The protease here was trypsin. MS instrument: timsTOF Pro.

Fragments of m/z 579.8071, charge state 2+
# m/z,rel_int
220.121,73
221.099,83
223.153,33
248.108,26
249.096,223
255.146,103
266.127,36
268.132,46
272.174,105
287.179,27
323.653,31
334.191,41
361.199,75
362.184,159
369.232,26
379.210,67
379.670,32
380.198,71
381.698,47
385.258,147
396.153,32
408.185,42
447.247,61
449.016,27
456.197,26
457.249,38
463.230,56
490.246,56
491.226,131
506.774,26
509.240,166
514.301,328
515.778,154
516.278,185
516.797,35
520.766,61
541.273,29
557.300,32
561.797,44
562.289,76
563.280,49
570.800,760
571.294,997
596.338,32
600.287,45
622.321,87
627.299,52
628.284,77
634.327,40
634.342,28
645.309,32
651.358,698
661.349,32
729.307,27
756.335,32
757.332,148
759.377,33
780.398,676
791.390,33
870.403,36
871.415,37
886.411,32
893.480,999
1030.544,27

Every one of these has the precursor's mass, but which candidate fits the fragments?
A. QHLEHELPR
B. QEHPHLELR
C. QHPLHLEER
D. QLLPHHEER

Which one? A, QHLEHELPR. Matches (b and y ions) = 12 for A, 3 for B, 5 for C and 2 for D.

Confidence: confident, 99%
Annotation: 249.096 -> b2-NH3 | 255.146 -> y2-NH3 | 266.127 -> b2 | 272.174 -> y2 | 361.199 -> b3-H2O | 362.184 -> b3-NH3 | 379.210 -> b3 | 381.698 -> y6-H2O^2+ | 385.258 -> y3 | 396.153 -> internal EHE | 447.247 -> y7^2+ | 490.246 -> b4-H2O | 491.226 -> b4-NH3 | 506.774 -> y8-H2O^2+ | 509.240 -> internal LEHE | 514.301 -> y4 | 515.778 -> y8^2+ | 516.278 -> y8^2+ 13C | 570.800 -> prec-H2O^2+ | 571.294 -> prec-NH3^2+ | 627.299 -> b5-H2O | 628.284 -> b5-NH3 | 634.327 -> y5-NH3 | 645.309 -> b5 | 651.358 -> y5 | 756.335 -> b6-H2O | 757.332 -> b6-NH3 | 780.398 -> y6 | 870.403 -> b7-NH3 | 893.480 -> y7 | 1030.544 -> y8